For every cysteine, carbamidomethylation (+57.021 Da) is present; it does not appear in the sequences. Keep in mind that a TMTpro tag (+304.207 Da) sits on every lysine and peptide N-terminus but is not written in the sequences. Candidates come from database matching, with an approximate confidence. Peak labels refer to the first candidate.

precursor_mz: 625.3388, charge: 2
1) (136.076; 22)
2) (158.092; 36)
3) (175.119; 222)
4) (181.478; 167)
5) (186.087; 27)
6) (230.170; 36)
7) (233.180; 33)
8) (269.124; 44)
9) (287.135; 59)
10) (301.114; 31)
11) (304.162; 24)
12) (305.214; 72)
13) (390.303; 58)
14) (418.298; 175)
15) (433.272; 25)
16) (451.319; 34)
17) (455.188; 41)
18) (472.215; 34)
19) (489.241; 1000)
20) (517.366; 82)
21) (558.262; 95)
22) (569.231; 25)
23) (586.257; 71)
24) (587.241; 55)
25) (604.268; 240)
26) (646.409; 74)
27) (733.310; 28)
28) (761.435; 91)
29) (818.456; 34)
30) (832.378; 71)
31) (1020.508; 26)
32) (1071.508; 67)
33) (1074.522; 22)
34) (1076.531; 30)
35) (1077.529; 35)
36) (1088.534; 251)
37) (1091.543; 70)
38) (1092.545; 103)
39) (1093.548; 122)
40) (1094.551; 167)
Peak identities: y1-NH3 at 158.092; y1 at 175.119; int. GQ at 186.087; y2-NH3 at 287.135; int. N(deam)GQ at 301.114; y2 at 304.162; cleaved tag at 305.214; a1 at 390.303; b1 at 418.298; y4-NH3 at 472.215; y4 at 489.241; b2 at 517.366; y5-H2O at 586.257; y5-NH3 at 587.241; y5 at 604.268; b3 at 646.409; y6 at 733.310; b4 at 761.435; b5 at 818.456; y7 at 832.378
Peptide call: IVEN(deam)GQER
Reliability: 0.99
Alternatives: nothing close
Theoretical neutral mass: 1248.6635 Da; Precursor mass error: -0.3 ppm; Intensity explained: 64%; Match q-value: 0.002; Precursor neutral mass: 1248.663 Da

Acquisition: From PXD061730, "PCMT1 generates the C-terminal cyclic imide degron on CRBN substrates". The study covers Homo sapiens and Mus musculus. Recorded for this sample: run type: fraction series; material: hippocampus; tmt channels: wild type and Crbn knockout mice (4 each); fraction: 10. The digestion used trypsin. The mass spectrometer used was Orbitrap Eclipse, with HCD as the fragmentation method.